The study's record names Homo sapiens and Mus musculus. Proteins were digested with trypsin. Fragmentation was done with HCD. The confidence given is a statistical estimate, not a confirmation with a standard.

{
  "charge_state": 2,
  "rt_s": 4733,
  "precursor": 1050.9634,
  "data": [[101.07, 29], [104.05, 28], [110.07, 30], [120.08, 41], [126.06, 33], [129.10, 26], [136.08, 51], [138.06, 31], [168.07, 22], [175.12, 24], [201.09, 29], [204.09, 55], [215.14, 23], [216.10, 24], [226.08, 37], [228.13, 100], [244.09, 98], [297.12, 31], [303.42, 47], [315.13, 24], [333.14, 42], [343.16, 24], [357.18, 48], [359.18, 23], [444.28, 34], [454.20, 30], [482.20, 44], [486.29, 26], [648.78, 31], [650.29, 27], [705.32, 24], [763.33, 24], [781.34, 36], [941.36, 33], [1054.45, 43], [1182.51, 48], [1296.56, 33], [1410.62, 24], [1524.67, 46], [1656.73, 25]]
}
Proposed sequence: DGTAHPAMC[+57.0215]LQNLDMLNEA
Chance of being right: 99%
Other contenders: -
PTMs: carbamidomethylation on C9 | Elemental formula: C85H137N25O31S3 | Calculated mass: 2099.9074 Da | Protein: Acylcarnitine hydrolase (Ces2c, Q91WG0) | Precursor neutral mass: 2099.912 Da | Termini: one end was not made by the enzyme
Fragment ions: 357.18 is int LNE, 1182.51 is b(11), 1524.67 is b(14), 482.20 is b(5), 1054.45 is b(10), 333.14 is y(3), 781.34 is b(8), 941.36 is b(9), 1296.56 is b(12), 648.78 is b(12)++, 110.07 is immonium H, 201.09 is y(2)-H2O, 101.07 is immonium Q, 104.05 is immonium M, 650.29 is b(7), 705.32 is b(13)++, 343.16 is int NLD, 315.13 is y(3)-H2O, 359.18 is int MLN